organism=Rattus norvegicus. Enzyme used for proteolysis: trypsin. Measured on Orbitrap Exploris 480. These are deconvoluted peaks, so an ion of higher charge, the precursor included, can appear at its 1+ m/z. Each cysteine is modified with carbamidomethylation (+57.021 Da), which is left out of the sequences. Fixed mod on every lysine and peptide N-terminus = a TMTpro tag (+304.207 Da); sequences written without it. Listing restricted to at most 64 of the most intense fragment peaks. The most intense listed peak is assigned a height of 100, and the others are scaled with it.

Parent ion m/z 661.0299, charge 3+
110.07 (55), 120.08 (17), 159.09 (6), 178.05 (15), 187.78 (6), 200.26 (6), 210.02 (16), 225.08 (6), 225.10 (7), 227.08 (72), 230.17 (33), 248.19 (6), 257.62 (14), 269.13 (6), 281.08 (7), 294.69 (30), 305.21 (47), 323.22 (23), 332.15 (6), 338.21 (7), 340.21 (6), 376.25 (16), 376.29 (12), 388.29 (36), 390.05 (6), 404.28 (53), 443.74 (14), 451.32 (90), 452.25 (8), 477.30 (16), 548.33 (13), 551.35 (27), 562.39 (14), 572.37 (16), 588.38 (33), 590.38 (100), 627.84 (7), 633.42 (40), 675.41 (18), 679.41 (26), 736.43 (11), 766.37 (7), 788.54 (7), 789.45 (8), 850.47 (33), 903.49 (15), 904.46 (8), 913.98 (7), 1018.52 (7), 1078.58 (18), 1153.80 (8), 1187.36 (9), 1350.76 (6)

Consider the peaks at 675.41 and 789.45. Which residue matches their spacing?
For a gap of 114.04, the match is asparagine (N), with residue mass 114.04.

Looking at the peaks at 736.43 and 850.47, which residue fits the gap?
Here the gap is 114.04, a match for asparagine (N) with its residue mass of 114.04.

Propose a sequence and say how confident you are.
1. VFQGNLDNNSHK (99%)

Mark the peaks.
451.32 [y1], 588.38 [y2], 294.69 [y2++], 675.41 [y3], 338.21 [y3++], 789.45 [y4], 903.49 [y5], 452.25 [y5++], 1018.52 [y6], 404.28 [b1], 551.35 [b2], 679.41 [b3], 736.43 [b4], 850.47 [b5], 1078.58 [b7], 443.74 [y5-NH3++], 376.29 [a1], 225.10 [SH internal], 110.07 [immonium H], 120.08 [immonium F], 305.21 [cleaved tag]

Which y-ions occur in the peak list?
y1, y2, y3, y4, y5 and y6.